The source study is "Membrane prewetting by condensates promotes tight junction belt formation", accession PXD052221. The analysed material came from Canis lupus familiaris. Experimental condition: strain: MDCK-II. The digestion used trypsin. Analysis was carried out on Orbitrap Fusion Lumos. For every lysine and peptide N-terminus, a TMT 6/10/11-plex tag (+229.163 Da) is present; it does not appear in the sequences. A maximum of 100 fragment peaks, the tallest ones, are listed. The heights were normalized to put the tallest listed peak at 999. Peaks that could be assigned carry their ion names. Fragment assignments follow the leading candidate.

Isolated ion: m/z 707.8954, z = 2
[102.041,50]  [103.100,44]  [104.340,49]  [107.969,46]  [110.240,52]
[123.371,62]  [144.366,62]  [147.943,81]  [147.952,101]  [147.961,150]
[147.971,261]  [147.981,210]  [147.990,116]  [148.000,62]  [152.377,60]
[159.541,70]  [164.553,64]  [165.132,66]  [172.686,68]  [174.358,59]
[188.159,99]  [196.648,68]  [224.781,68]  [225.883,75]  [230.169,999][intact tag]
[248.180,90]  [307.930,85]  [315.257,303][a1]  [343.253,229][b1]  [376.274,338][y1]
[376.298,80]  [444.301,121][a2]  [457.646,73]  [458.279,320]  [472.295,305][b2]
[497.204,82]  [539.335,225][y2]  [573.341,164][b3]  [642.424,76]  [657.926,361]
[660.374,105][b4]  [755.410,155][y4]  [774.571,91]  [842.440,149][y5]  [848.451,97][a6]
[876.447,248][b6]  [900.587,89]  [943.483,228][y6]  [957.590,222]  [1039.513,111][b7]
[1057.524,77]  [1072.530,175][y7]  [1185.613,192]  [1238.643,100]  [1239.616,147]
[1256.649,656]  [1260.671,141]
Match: LETSSEYK (high)
Elemental formula: C57[13C]8H105N11[15N]2O21; Theoretical neutral mass: 1413.7757 Da; Bond coverage: 6 of 7; Observed mass: 1413.776 Da; Order not fixed by the main ion series: S5-E6